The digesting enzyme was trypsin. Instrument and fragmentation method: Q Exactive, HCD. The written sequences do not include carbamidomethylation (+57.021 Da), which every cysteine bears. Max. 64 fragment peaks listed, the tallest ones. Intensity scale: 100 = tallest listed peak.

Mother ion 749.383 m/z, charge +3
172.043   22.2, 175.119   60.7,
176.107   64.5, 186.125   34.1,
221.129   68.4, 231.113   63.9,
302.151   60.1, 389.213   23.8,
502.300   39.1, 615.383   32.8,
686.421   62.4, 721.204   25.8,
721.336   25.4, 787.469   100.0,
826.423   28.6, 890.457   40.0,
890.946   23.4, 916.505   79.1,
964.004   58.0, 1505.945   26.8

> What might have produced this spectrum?
FTAFKEEYEGKETALLVDR (0.99)

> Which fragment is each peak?
mz,ion
175.119,y_1
389.213,y_3
502.300,y_4
615.383,y_5
686.421,y_6
787.469,y_7
916.505,y_8
826.423,y_14++
890.457,y_15++
964.004,y_16++
231.113,b_2-H2O
302.151,b_3-H2O
721.336,b_12-H2O++
221.129,a_2
186.125,internal GK

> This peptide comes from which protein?
Cleavage stimulation factor subunit 3 (CSTF3, Q12996), residues 509 to 527.

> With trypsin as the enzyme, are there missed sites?
Cleavage was missed after K5 and K11, for a total of 2.